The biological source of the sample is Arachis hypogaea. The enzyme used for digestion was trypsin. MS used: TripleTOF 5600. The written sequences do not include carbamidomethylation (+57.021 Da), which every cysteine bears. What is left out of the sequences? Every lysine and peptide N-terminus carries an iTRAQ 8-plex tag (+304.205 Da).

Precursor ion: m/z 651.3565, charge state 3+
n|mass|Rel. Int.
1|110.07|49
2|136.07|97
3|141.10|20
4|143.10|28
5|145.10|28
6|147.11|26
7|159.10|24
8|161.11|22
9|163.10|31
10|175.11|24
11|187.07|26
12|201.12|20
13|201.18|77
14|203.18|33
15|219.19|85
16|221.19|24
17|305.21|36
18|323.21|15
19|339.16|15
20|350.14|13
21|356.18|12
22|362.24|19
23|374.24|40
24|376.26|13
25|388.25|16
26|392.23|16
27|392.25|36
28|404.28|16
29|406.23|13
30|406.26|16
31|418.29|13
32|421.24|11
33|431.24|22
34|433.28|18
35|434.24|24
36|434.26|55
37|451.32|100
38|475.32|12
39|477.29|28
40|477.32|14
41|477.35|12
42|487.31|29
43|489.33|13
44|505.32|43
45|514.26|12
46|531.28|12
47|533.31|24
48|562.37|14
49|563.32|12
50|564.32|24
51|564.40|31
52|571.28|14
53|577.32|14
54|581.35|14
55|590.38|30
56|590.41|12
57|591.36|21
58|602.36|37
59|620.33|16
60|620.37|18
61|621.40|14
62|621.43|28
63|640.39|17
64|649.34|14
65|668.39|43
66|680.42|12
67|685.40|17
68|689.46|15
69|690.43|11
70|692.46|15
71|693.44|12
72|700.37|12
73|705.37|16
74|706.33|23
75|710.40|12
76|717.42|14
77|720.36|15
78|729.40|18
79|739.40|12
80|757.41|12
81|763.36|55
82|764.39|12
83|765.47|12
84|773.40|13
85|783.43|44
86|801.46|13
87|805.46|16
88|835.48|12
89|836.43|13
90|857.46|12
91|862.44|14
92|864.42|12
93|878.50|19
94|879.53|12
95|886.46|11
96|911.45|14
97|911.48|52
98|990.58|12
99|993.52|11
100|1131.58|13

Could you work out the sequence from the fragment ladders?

For the precursor at m/z 651.3565 in charge state 3+, the neutral mass is 1951.048 Da.

The y series goes from the C-terminus, and its starting value is water plus a proton (19.018):
y1 451.32: +432.30 = K(+304.21)
y2 564.40: +113.08 = L/I
y3 621.43: +57.03 = G
y4 692.46: +71.03 = A
The last y ion falls 1259.59 short of MH+, which corresponds to a stretch of undetermined residues

b ions, from the N-terminus, starting at a proton (1.007):
b1 392.25: +391.24 = S with the terminal +304.21
b2 505.32: +113.07 = L/I
b3 668.39: +163.07 = Y
b4 783.43: +115.04 = D
b5 911.48: +128.05 = Q
b7 1131.58: +220.10 = possibly G + Y

Between the cleavages of b 1131.58 and y 692.46, by the precursor mass: 129.02 = E

These steps get as far as SLYDQ{220.10}EAGLK, leaving the gaps open. Any L could be I.

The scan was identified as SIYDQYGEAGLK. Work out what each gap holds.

220.10: YG, 220.085 by calculation
Calculated mass 1951.051 Da; observed 1951.048 Da.

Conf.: almost certain
Peak annotations: 451.32 [y1 +K]; 564.40 [y2 +L]; 621.43 [y3 +G]; 692.46 [y4 +A]; 392.25 [b1 +S]; 505.32 [b2 +I]; 668.39 [b3 +Y]; 783.43 [b4 +D]; 911.48 [b5 +Q]; 1131.58 [b7 +YG]; 431.24 [y6-17^2]; 487.31 [b2-18]; 640.39 [a3]; 350.14 [internal YGE]; 136.07 [imm Y]